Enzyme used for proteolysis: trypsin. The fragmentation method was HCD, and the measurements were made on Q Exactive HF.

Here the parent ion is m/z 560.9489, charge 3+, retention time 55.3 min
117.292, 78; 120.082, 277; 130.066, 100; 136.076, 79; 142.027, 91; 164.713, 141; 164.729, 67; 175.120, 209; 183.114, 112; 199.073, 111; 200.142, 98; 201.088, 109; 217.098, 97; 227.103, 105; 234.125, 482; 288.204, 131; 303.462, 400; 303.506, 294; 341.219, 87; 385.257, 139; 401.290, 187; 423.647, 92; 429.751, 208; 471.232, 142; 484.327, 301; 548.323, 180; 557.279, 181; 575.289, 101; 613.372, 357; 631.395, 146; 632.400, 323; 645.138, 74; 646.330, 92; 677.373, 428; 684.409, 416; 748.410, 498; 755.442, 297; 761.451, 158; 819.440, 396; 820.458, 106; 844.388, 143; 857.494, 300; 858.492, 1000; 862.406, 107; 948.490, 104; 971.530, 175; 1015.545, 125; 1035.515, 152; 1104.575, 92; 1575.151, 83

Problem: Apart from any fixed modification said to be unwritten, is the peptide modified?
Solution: Yes. To report: oxidation on M4 and oxidation on M12.

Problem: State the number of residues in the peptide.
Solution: Peptide length = 15 residues.

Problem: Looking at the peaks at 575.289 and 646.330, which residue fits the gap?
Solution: Delta = 71.041; match: alanine (A) (residue mass 71.037).

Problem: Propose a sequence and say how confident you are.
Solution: QVLM(ox)SASEAAEM(ox)ILR
Confidence: 0.99

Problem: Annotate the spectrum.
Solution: 175.120 [y1]; 200.142 [a2]; 288.204 [y2]; 341.219 [b3]; 401.290 [y3]; 471.232 [b4-17]; 548.323 [y4]; 557.279 [b5-18]; 575.289 [b5]; 613.372 [y5-64]; 646.330 [b6]; 677.373 [y5]; 684.409 [y6-64]; 748.410 [y6]; 755.442 [y7-64]; 819.440 [y7]; 844.388 [b8-18]; 862.406 [b8]; 948.490 [y8]; 1035.515 [y9]
Likely interfering peptide: NFPEFVPLR (2+, m/z 559.80): 385.257 [y3]; 484.327 [y4]; 631.395 [y5]; 857.494 [y7]